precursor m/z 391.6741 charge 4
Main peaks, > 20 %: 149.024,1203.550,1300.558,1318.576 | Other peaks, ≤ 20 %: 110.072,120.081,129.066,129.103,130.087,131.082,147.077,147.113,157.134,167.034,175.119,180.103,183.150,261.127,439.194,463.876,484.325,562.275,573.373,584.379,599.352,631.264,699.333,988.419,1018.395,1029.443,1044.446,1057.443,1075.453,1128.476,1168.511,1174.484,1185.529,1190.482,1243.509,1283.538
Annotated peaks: no assignments
ID: no reliable match

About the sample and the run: Source organism: Sordaria macrospora. Conditions of this sample: material: mycelium; medium: Sordaria Westergaard's medium with 50 nM biotin and 40 mg/L arginine; time: 4 days growth; treatment: biotin boost 10 µM, 30 min; extract: biotin affinity purification (Strep-Tactin). The digest was prepared with trypsin. Instrument = Q Exactive HF. Peaks come from MaxQuant's processed lists, in which most multiply charged fragments are given as 1+.